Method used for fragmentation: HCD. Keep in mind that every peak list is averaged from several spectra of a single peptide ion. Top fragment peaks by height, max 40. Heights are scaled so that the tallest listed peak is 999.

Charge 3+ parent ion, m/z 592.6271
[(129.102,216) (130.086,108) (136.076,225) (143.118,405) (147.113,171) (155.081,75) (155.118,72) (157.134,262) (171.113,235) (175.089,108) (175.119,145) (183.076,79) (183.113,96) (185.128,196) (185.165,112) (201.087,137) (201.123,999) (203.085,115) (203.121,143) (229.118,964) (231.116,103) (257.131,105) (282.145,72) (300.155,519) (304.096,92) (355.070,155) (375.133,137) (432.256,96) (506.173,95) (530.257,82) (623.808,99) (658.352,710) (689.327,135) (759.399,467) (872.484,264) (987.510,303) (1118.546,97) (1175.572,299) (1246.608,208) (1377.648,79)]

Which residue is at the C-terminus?
Lysine, written K.

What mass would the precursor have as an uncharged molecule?
1774.859 Da = 3 × (m/z − 1.00728).

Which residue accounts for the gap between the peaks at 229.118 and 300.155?
Observed 71.037, residue mass 71.037, matched to alanine (A).

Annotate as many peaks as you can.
{"129.102": "y1-H2O", "130.086": "y1-NH3", "143.118": "int AV-CO", "147.113": "y1", "171.113": "int AV", "175.089": "int MA-CO", "183.076": "int EA-H2O", "201.087": "int EA", "201.123": "a2", "203.085": "int MA", "203.121": "int VM-CO", "229.118": "b2", "231.116": "int VM", "282.145": "b3-H2O", "300.155": "b3", "304.096": "int GMD", "375.133": "int AGMD", "432.256": "y3", "623.808": "y11^2", "658.352": "y5", "689.327": "y12^2", "759.399": "y6", "872.484": "y7", "987.510": "y8", "1175.572": "y10", "1246.608": "y11", "1377.648": "y12"}

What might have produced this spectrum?
VEAVMAGMDITPEREK [99%]